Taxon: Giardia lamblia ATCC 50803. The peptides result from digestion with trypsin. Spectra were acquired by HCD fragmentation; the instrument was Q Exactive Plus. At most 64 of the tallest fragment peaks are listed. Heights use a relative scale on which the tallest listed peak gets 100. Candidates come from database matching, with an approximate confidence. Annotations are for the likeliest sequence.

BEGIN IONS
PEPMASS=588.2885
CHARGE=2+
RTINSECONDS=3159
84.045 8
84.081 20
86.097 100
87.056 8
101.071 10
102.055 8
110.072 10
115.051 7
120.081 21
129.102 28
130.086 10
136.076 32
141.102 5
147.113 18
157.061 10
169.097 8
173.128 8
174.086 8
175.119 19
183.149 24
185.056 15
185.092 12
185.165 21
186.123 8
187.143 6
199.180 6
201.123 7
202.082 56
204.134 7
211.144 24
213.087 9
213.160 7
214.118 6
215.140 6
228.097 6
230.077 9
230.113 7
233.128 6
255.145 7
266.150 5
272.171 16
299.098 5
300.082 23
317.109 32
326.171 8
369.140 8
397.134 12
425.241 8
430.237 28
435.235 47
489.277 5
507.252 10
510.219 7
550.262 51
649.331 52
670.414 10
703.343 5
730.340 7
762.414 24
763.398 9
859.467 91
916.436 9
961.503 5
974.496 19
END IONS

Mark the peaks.
175.119: y(1); 272.171: y(2); 435.235: y(3); 550.262: y(4); 649.331: y(5); 762.414: y(6); 859.467: y(7); 430.237: y(7) 2+; 974.496: y(8); 202.082: b(2); 317.109: b(3); 255.145: y(2)-NH3; 185.056: b(2)-NH3; 299.098: b(3)-H2O; 300.082: b(3)-NH3; 397.134: b(4)-NH3; 510.219: b(5)-NH3; 174.086: a(2); 183.149: int. PL-CO; 185.092: int. DP-CO; 185.165: int. LV-CO; 211.144: int. PL; 213.087: int. DP; 213.160: int. LV; 230.077: int. ND; 326.171: int. DPL; 425.241: int. DPLV; 86.097: L/I immonium; 87.056: N immonium; 136.076: Y immonium

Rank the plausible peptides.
{"SNDPLVDYPR": 0.99}